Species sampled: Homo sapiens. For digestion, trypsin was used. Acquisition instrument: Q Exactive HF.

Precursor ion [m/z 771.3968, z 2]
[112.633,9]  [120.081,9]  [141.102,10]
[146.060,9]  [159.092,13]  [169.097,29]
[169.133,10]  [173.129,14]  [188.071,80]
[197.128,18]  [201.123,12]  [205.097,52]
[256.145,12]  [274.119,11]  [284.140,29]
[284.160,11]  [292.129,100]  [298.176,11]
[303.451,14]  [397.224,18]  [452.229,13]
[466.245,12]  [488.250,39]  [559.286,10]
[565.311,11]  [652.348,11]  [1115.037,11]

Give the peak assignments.
141.102 int. PA-CO; 159.092 immonium W; 169.097 int. PA; 169.133 int. PV-CO; 173.129 a2+; 197.128 int. PV; 201.123 b2+; 205.097 y1+; 256.145 int. PW-CO; 274.119 y2-H2O+; 284.140 int. PW; 284.160 int. PVS; 292.129 y2+; 298.176 b3+; 397.224 int. PWL; 452.229 int. PAPW; 488.250 y4+; 559.286 y5+; 565.311 int. PAPWL; 652.348 b6+

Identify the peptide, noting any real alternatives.
SLPAPWLSMAPVSW
Conf.: very high

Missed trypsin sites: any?
Missed sites: 0.

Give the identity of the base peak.
m/z 292.129: y2+, the last 2 residues (SW), charge 1+.

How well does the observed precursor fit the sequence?
That is an error of +2.7 ppm, since the calculated m/z is 771.3947.